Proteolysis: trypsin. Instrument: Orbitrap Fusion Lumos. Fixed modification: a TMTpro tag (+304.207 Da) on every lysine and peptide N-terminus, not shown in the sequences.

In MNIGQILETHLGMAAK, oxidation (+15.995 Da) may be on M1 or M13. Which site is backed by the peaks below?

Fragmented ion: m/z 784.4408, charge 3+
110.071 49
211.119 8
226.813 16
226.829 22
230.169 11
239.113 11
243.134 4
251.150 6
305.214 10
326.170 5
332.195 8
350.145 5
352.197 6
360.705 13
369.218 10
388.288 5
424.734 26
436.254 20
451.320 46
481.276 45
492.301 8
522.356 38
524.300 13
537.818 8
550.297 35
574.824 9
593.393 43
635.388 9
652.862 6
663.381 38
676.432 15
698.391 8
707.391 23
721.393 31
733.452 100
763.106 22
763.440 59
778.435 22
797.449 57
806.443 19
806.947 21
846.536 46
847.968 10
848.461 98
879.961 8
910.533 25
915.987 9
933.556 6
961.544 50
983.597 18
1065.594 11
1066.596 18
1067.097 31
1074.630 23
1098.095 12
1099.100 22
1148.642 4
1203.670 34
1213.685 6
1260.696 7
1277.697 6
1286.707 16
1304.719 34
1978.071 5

The site is M13, and the peptide is written MNIGQILETHLGM(+15.99)AAK. Supporting ion data: y5 at 797.449, b5 at 848.461 and b6 at 961.544. Fit: M13, not M1.

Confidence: 0.99
Peak labels:
imm. H 110.07
int(TH-CO) 211.12
int(TH) 239.11
int(LE) 243.13
int(HL) 251.15
tag ion 305.21
int(THL) 352.20
b1 436.25
y1 451.32
y7-CH4SO 2+ 492.30
y2 522.36
y7 2+ 524.30
b2 550.30
y8 2+ 574.82
y3 593.39
a3 635.39
b3 663.38
y4-CH4SO 676.43
b10 2+ 721.39
y5-CH4SO 733.45
precursor-CH4SO 3+ 763.11
precursor-CH4SO 3+ isotope 763.44
precursor-H2O 3+ 778.44
y5 797.45
b12 2+ 806.44
b12 2+ isotope 806.95
y6-CH4SO 846.54
b5 848.46
b13 2+ 879.96
y6 910.53
a6 933.56
b6 961.54
y7-CH4SO 983.60
b7 1074.63
y8 1148.64
b8 1203.67
y9-CH4SO 1213.69
b9-H2O 1286.71
b9 1304.72